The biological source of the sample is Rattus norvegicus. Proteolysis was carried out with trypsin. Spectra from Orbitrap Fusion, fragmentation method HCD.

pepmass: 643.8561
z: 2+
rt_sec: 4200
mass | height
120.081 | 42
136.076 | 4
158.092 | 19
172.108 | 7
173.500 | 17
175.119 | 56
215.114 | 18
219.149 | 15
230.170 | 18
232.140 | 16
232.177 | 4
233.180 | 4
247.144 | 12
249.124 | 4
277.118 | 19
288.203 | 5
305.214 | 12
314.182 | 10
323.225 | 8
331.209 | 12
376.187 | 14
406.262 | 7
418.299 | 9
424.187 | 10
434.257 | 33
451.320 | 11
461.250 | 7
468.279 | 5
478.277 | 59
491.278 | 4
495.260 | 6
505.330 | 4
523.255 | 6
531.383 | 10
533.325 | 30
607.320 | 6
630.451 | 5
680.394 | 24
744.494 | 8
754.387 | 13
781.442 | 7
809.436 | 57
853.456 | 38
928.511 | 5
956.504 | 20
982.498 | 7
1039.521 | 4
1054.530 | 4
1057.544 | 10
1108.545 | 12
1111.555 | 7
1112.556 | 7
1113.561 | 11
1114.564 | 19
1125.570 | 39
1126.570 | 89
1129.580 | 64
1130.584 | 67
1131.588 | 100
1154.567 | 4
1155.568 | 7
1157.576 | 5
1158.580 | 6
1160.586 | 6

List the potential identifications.
[TMTpro]-EVFEFVGR
Chance of being right: 0.99

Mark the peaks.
[(478.277, "y4+"), (809.436, "b4+"), (175.119, "y1+"), (120.081, "imm. F"), (853.456, "y7+"), (434.257, "b1+"), (533.325, "b2+"), (680.394, "b3+"), (956.504, "b5+"), (277.118, "internal FE"), (158.092, "y1-NH3+"), (215.114, "y2-NH3+"), (232.140, "y2+"), (219.149, "internal VF-CO"), (376.187, "internal VFE"), (754.387, "y6+"), (305.214, "intact tag"), (247.144, "internal VF"), (331.209, "y3+"), (424.187, "internal FEF"), (314.182, "y3-NH3+"), (461.250, "y4-NH3+"), (781.442, "a4+"), (406.262, "a1+"), (607.320, "y5+"), (523.255, "internal VFEF"), (928.511, "a5+"), (505.330, "a2+"), (249.124, "internal FE-CO")]

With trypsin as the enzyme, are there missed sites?
The peptide contains none.

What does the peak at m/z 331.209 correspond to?
The annotation at m/z 331.209 is y3+, which stands for the last 3 residues (VGR), charge 1+.

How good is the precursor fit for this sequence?
Expected m/z 643.8568; deviation -1.1 ppm.

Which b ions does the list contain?
b1, b2, b3, b4 and b5.